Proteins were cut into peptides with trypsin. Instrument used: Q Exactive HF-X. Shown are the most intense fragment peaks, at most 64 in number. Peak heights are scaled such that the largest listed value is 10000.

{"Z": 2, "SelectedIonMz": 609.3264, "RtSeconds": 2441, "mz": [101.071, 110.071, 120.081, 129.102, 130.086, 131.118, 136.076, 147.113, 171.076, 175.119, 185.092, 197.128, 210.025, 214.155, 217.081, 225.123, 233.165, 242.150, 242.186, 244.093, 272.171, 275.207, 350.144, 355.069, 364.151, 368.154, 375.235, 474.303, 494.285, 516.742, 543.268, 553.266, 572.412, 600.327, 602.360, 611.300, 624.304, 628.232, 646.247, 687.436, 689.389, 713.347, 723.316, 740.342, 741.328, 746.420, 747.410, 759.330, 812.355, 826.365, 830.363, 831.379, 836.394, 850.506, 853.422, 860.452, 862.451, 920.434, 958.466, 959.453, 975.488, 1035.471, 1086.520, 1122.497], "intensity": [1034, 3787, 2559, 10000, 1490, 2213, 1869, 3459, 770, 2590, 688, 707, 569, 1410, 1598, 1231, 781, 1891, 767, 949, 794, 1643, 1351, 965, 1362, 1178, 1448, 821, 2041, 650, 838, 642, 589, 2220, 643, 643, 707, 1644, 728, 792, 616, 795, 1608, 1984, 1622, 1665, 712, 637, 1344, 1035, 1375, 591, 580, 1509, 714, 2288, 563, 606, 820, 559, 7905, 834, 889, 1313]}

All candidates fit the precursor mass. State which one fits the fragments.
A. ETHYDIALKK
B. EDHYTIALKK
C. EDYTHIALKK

The answer is A. Matched b and y ions per candidate: 10 for A, 6 for B and 6 for C.

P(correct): 99%
Marked peaks:
110.071  H immonium
129.102  y1-H2O
130.086  y1-NH3
136.076  Y immonium
147.113  y1
275.207  y2
350.144  b3-H2O
368.154  b3
494.285  y8(2+)
572.412  y5
600.327  parent-H2O(2+)
628.232  b5-H2O
646.247  b5
687.436  y6
741.328  b6-H2O
759.330  b6
812.355  b7-H2O
830.363  b7
850.506  y7